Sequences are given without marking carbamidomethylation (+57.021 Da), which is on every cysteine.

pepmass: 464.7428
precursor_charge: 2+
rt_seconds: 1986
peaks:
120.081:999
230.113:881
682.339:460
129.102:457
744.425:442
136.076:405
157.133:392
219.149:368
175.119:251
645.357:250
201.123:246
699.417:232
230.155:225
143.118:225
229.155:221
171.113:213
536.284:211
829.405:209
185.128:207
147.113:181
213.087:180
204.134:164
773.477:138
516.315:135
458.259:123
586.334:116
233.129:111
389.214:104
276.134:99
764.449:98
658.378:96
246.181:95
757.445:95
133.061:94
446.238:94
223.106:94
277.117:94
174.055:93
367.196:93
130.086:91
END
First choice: VFSFDSVK
Est. probability: 98%
Chemical formula: C44H65N9O13 | Matched intensity: 33% | Bonds covered: 4 of 7 | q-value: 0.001 | Stretches of unproven order: S3-S6
Fragment matches: F immonium = 120.081 | y6 = 682.339 | y1-H2O = 129.102 | a2 = 219.149 | y2-NH3 = 229.155 | y7 = 829.405 | y1 = 147.113 | y2 = 246.181 | y1-NH3 = 130.086

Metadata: Enzymatic digestion was performed using trypsin. Dissociation method: HCD.